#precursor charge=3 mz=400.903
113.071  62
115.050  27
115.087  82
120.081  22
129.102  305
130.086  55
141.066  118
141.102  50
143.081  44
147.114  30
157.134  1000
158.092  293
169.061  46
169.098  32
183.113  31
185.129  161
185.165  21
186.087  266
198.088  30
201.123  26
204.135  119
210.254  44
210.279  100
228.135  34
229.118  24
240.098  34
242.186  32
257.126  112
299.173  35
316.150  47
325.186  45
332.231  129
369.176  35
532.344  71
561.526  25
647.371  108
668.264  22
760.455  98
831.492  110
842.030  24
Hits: {"ALNAALDSIK(cam)K": "likely"}
Ions assigned:
157.134: a2
129.102: y1-H2O
158.092: int. NA-CO
186.087: int. NA
185.129: b2
332.231: y2
257.126: int. NAA
831.492: y7
647.371: y5
760.455: y6
115.087: int. AA-CO
532.344: y4
130.086: y1-NH3
316.150: int. LDS
143.081: int. AA
299.173: b3
228.135: int. LN
183.113: int. SI-H2O
147.114: y1
201.123: int. SI
229.118: int. LD

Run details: Sample origin: Cupriavidus necator H16. Recorded for this sample: strain: Re2058/pCB113 (derived from H16); material: promoter pull-down eluate from crude protein extract; medium: mineral salts medium with canola oil and urea; treatment: promoter DNA pull-down. The protease used was trypsin. Source instrument: Q Exactive HF. Multiply charged fragments may be listed at their singly charged m/z, since the data were charge-deconvoluted.